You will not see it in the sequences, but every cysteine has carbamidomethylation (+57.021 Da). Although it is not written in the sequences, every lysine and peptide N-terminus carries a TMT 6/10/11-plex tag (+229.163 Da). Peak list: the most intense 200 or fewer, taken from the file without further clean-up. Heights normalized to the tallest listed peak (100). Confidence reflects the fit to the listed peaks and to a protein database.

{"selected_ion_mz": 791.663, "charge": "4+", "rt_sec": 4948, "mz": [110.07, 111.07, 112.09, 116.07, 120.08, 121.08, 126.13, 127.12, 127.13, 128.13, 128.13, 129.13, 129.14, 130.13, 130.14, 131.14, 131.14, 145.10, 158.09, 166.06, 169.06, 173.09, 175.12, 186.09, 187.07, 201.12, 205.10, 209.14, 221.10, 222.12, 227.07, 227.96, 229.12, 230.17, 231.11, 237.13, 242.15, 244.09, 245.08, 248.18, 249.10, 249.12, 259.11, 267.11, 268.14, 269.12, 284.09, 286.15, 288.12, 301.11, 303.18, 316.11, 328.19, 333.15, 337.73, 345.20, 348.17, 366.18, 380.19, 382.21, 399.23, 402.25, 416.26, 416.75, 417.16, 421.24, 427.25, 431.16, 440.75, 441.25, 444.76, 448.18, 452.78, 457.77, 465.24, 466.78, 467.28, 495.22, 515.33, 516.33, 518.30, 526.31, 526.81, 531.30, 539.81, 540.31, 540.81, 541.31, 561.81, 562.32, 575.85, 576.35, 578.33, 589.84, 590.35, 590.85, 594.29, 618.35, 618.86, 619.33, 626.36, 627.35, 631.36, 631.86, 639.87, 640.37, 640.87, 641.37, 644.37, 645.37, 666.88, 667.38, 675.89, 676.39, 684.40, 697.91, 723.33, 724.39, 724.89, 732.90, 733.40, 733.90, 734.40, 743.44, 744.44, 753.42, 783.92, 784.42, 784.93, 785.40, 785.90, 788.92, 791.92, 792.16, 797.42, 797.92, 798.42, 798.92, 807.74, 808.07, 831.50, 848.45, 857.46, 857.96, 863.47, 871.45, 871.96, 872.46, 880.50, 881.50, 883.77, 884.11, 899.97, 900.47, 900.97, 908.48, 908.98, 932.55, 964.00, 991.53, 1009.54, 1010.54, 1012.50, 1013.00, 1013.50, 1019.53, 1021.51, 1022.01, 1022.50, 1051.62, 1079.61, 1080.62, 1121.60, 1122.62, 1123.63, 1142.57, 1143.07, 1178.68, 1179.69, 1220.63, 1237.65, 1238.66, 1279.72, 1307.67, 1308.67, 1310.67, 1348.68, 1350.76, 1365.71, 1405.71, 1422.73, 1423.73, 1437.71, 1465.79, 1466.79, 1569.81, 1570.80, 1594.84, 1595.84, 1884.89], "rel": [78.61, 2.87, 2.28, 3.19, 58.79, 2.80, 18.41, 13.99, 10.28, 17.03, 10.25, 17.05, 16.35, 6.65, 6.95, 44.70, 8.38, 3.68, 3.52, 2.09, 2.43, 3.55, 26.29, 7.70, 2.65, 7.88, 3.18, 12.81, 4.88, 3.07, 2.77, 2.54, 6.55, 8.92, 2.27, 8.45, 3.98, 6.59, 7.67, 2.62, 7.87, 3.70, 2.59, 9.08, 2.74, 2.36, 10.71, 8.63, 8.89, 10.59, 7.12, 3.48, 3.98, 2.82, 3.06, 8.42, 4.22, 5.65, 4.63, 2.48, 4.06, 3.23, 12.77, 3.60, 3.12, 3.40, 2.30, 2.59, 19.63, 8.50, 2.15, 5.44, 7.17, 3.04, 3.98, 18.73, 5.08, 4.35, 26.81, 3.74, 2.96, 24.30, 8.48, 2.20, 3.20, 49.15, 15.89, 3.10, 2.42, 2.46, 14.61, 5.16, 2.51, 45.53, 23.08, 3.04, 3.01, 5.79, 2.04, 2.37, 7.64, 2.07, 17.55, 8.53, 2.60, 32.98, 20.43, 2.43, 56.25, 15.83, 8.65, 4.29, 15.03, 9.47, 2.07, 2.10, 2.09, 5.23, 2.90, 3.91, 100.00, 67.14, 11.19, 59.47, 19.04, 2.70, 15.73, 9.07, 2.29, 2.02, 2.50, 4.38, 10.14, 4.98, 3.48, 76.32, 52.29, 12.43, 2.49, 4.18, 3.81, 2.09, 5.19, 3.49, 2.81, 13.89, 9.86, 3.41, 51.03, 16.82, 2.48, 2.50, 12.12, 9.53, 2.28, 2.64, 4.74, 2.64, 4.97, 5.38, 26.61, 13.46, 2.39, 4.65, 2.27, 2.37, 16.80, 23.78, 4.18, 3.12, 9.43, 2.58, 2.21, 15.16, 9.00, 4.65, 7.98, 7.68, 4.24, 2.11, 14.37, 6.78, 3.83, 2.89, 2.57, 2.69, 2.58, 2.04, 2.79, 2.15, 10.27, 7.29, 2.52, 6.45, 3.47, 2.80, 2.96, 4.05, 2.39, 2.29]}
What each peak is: y1 175.12, y2 303.18, y3 416.26, y4 515.33, y5 644.37, y6 743.44, y7 880.50, y7²⁺ 440.75, y8 1009.54, y9 1122.62, y9²⁺ 561.81, y10 1237.65, y10²⁺ 619.33, y11 1365.71, y12 1422.73, y13 1569.81, y13²⁺ 785.40, y16 1884.89, b1 345.20, b3 831.50, b4 932.55, b4²⁺ 466.78, b5 1079.61, b5²⁺ 540.31, b6 1178.68, b6²⁺ 589.84, b7 1279.72, b7²⁺ 640.37, b8 1350.76, b8²⁺ 675.89, b9 1465.79, b9²⁺ 733.40, b10 1594.84, b10²⁺ 797.92, b11²⁺ 871.45, b12²⁺ 899.97, b13²⁺ 964.00, b14²⁺ 1021.51, b16²⁺ 1142.57, b17³⁺ 807.74, b19³⁺ 883.77, y1-NH3 158.09, y2-NH3 286.15, y3-NH3 399.23, y5-H2O 626.36, y5-NH3 627.35, y7-NH3 863.47, y8-H2O 991.53, y10-NH3 1220.63, y11-NH3 1348.68, y12-NH3 1405.71, b4-H2O²⁺ 457.77, b5-H2O²⁺ 531.30, b7-H2O²⁺ 631.36, b8-H2O²⁺ 666.88, b9-H2O²⁺ 724.39, b10-H2O²⁺ 788.92, b14-H2O²⁺ 1012.50, b14-NH3²⁺ 1013.00, a5 1051.62, internal TA-CO 145.10, internal TA 173.09, internal GQ 186.09, internal AD 187.07, internal VT 201.12, internal FG 205.10, internal HV-CO 209.14, internal DE-H2O 227.07, internal DL 229.12, internal TF-H2O 231.11, internal HV 237.13, internal LQ 242.15, internal QD 244.09, internal DE 245.08, internal EH-H2O 249.10, internal TF 249.12, internal EH 267.11, internal TAD 288.12, internal GQD 301.11, internal ADE 316.11, internal VEV 328.19, internal FGQ 333.15, internal EHV-H2O 348.17, internal EHV 366.18, internal LEH 380.19, internal TADE 417.16, internal FGQD 448.18, internal HVEV 465.24, internal DLEH 495.22, imm. H 110.07, imm. R-NH3 112.09, imm. F 120.08, tag ion 230.17, reporter ion 126.13, reporter ion 127.12, reporter ion 127.13, reporter ion 128.13, reporter ion 128.13, reporter ion 129.13, reporter ion 129.14, reporter ion 130.13, reporter ion 130.14, reporter ion 131.14, reporter ion 131.14, imm. H 13C 111.07, imm. F 13C 121.08, y7²⁺ 13C 441.25, b4²⁺ 13C 467.28, y4 13C 516.33, b5²⁺ 13C 540.81, b5²⁺ 13C2 541.31, y9²⁺ 13C 562.32, b6²⁺ 13C 590.35, b6²⁺ 13C2 590.85, b7-H2O²⁺ 13C 631.86, b7²⁺ 13C 640.87, b7²⁺ 13C2 641.37, y5 13C 645.37, b8-H2O²⁺ 13C 667.38, b8²⁺ 13C 676.39, b9-H2O²⁺ 13C 724.89, b9²⁺ 13C 733.90, b9²⁺ 13C2 734.40, y6 13C 744.44, y13²⁺ 13C 785.90, b10²⁺ 13C 798.42, b10²⁺ 13C2 798.92, b17³⁺ 13C 808.07, b11²⁺ 13C 871.96, b11²⁺ 13C2 872.46, y7 13C 881.50, b19³⁺ 13C 884.11, b12²⁺ 13C 900.47, b12²⁺ 13C2 900.97, y8 13C 1010.54, b14-NH3²⁺ 13C 1013.50, b14²⁺ 13C 1022.01, b14²⁺ 13C2 1022.50, b5 13C 1080.62, y9 13C 1123.63, b16²⁺ 13C 1143.07, b6 13C 1179.69, y10 13C 1238.66, y12 13C 1423.73, b9 13C 1466.79, b10 13C 1595.84
ID: DKETFVTADEFGQDLEHVEVLQR [99%]
Formula: C134[13C]8H221N33[15N]2O46
Theoretical neutral mass: 3162.6239 Da
Bond coverage: 21 of 22
Residues the ladder does not order: K2-E3

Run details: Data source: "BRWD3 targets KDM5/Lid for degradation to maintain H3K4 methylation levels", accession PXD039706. The analysed material came from Drosophila melanogaster. Experimental condition: material: embryos; time: 18-24 h after egg laying; extract: anti-HA immunoprecipitation; mixed conditions: BRWD3-HA IP and Oregon-R control IP, 3 replicates each. Peptides were produced with trypsin as the protease. Instrument: Orbitrap Fusion, HCD.